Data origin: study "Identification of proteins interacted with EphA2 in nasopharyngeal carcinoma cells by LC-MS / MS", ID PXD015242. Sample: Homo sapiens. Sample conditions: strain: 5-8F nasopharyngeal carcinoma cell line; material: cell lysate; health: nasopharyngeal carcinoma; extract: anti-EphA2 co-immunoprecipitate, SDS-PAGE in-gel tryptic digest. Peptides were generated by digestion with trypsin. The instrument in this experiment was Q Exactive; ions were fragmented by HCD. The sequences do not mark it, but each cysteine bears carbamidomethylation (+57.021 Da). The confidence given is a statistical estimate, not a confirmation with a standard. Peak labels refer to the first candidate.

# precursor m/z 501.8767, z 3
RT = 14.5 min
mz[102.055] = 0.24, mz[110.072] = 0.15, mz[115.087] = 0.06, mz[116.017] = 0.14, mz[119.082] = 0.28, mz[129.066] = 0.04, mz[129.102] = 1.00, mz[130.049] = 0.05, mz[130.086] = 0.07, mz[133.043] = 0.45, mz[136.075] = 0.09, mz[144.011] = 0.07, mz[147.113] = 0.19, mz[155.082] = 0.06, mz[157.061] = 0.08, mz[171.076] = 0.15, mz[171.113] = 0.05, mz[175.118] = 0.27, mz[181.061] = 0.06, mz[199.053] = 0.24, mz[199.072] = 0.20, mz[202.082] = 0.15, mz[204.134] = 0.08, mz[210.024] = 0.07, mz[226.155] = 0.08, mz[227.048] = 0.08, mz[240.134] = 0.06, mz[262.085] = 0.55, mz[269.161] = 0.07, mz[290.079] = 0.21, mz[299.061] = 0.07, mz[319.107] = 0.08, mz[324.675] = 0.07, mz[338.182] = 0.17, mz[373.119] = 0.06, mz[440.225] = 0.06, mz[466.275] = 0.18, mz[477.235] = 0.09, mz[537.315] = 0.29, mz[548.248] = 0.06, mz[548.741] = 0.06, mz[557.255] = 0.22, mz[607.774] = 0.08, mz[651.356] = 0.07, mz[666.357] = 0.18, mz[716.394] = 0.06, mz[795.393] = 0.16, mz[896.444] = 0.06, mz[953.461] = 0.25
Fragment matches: [(175.118, "y1"), (338.182, "y2"), (466.275, "y3"), (537.315, "y4"), (269.161, "y4 2+"), (666.357, "y5"), (795.393, "y6"), (896.444, "y7"), (953.461, "y8"), (477.235, "y8 2+"), (557.255, "y9 2+"), (607.774, "y10 2+"), (290.079, "b2"), (324.675, "y5-H2O 2+"), (548.248, "y9-H2O 2+"), (548.741, "y9-NH3 2+"), (373.119, "b3-H2O"), (133.043, "a1"), (262.085, "a2"), (319.107, "int TCG"), (102.055, "imm(E)"), (136.075, "imm(Y)")]
Match: CETCGTEEAKYR 99%
Formula: C59H94N18O24S2
Share of listed intensity explained: 52%
Bonds covered: 10 of 11
Species: Homo sapiens
Order not shown by the fragments: C1-E2